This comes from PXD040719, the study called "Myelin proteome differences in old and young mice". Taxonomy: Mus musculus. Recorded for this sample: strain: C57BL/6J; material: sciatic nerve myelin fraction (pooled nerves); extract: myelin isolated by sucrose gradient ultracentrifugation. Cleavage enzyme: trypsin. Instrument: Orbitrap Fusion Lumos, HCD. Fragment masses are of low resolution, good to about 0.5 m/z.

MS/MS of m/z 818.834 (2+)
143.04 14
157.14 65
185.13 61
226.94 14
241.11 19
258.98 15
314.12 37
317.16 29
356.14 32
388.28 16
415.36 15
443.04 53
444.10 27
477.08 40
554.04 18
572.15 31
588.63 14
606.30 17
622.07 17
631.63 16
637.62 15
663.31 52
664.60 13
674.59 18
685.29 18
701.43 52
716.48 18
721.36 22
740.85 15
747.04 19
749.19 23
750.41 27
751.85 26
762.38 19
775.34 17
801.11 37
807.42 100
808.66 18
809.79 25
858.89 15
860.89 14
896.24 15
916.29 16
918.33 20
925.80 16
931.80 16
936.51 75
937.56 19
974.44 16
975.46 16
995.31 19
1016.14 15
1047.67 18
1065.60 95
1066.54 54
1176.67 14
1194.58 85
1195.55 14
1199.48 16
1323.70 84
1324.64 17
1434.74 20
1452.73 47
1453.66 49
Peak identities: y5+ at 477.08, y6+ at 606.30, y7+ at 663.31, y8+ at 750.41, y9+ at 807.42, y10+ at 936.51, y11+ at 1065.60, y12+ at 1194.58, y13+ at 1323.70, y14+ at 1452.73, y15++ at 775.34, b2+ at 185.13, b3+ at 314.12, b4+ at 443.04, b5+ at 572.15, b6+ at 701.43, b9+ at 974.44, b12-H2O+ at 1199.48, a2+ at 157.14, a4+ at 415.36, parent-H2O++ at 809.79, y10+ 13C at 937.56, y11+ 13C at 1066.54, y12+ 13C at 1195.55, y13+ 13C at 1324.64, y14+ 13C at 1453.66
Candidate: SPEEEEEGSGEGASSR
Probability correct: 99%
Other candidates: none found
Observed mass: 1635.653 Da
Peptide ends: one end was not made by the enzyme
Residues the ladder does not order: G12-R16